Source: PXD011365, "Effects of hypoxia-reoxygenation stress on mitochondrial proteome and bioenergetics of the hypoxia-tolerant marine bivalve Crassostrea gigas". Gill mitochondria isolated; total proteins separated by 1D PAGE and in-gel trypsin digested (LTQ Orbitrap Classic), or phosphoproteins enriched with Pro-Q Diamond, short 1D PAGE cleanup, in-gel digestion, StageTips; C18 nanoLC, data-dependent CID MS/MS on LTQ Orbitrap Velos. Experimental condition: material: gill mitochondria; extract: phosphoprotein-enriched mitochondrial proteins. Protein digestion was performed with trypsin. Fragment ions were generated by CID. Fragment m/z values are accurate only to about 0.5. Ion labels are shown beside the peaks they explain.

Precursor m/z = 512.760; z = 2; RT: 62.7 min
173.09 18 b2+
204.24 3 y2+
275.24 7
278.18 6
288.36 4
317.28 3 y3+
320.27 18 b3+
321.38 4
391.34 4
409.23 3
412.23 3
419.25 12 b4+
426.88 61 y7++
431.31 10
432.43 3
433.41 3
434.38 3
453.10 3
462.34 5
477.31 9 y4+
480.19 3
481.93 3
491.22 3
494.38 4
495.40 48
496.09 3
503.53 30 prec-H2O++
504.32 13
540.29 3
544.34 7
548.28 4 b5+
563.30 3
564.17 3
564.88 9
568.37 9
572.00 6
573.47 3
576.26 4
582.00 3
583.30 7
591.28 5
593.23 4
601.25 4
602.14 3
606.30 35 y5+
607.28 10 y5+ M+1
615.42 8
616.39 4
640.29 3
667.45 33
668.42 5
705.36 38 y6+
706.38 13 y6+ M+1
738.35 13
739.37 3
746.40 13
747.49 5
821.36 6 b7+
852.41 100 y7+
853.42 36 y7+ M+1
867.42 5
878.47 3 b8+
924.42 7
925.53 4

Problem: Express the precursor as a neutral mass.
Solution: 1023.505 Da, the result of (m/z minus 1.00728) times 2.

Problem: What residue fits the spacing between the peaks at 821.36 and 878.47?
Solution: A residue mass of 57.02, that of glycine (G), matches the observed gap of 57.11.

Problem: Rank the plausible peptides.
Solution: TAFVEC(+57.02)LGK (almost certain, 99%)